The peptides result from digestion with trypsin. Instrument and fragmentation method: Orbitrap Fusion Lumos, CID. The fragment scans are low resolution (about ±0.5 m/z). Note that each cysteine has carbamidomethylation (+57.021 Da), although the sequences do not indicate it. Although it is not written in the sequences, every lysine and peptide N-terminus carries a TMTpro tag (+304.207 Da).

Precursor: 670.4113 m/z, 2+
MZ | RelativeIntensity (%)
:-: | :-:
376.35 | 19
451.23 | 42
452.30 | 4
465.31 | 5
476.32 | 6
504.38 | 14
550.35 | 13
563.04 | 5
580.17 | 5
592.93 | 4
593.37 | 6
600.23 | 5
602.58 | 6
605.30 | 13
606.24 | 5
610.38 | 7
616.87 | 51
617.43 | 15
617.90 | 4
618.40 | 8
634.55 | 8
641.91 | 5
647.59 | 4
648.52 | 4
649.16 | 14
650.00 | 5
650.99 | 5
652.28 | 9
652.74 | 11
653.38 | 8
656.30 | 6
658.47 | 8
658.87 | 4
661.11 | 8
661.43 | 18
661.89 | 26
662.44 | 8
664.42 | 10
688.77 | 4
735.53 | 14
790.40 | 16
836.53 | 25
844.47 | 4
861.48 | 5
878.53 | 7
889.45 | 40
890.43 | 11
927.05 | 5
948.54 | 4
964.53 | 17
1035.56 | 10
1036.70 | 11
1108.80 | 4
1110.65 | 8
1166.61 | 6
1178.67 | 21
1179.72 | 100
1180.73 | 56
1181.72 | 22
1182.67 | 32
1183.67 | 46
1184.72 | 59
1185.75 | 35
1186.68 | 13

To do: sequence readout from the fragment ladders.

The precursor is at m/z 670.4113, its charge is 2+, and its neutral mass is 1338.808 Da.

Stepping through the y ions from the C-terminus, beginning from water plus a proton (19.018):
y1 451.23: +432.21 = K(+304.21)
y2 550.35: +99.12 = V
y4 735.53: +185.18 = a gap consistent with A + N, or G + Q
y5 836.53: +101.00 = T
y6 964.53: +128.00 = Q
From the last y ion to the whole peptide (MH+): 375.29 = A with the terminal +304.21

Reading from the N-terminal end, the b series starts at a proton (1.007):
b1 376.35: +375.34 = A with the terminal +304.21
b2 504.38: +128.03 = Q
b3 605.30: +100.92 = T
b5 790.40: +185.10 = a gap consistent with A + N, or G + Q
b6 889.45: +99.05 = V
Taking water and the last b ion from MH+ leaves 432.35 = K(+304.21)

These singly charged ions give only part of the sequence: AQT[185.10 Da]VK.

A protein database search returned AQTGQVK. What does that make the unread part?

GQ weighs 185.080, for the gap of 185.10.
Calculated mass 1338.812 Da; observed 1338.808 Da.

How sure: confident
Assigned peaks: b1 (376.35); y1 (451.23); y1+i (452.30); a2 (476.32); b2 (504.38); y2 (550.35); b3 (605.30); b3+i (606.24); y4 (735.53); b5 (790.40); y5 (836.53); a6 (861.48); b6 (889.45); b6+i (890.43); y6 (964.53)